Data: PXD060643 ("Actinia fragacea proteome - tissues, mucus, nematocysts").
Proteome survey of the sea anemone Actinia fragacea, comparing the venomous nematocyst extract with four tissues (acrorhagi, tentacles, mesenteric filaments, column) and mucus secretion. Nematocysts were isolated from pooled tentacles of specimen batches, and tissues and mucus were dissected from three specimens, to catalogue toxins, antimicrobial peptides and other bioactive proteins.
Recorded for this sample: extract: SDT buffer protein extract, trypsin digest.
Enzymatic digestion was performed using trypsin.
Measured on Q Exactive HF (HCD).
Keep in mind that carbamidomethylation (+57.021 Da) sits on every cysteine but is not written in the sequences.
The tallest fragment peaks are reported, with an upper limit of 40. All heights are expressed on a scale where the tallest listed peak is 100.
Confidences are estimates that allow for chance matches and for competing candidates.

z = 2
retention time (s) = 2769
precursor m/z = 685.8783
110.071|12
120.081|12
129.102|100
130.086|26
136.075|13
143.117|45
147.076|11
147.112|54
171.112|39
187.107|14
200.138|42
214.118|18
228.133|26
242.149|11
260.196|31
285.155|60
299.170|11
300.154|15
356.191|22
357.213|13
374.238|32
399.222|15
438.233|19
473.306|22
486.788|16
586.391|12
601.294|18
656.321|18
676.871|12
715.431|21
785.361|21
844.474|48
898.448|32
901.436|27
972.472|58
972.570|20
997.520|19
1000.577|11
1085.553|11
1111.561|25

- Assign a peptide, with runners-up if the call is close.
  (pyro)-QSSLKEEIVNLK
Match confidence: high, 99%
Other contenders: none

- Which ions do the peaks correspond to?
  y1 (147.11), y2 (260.20), y3 (374.24), y4 (473.31), y5 (586.39), y6 (715.43), y7 (844.47), y8 (972.57), y8²⁺ (486.79), b6 (656.32), b7 (785.36), b8 (898.45), b9 (997.52), b10 (1111.56), y1-H2O (129.10), y1-NH3 (130.09), y3-NH3 (357.21), prec-H2O²⁺ (676.87), int. NL-CO (200.14), int. VN (214.12), int. NL (228.13)

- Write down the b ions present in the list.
  b6, b7, b8, b9 and b10.

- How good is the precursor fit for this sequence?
  Calculated m/z 685.8799 implies an error of -2.4 ppm.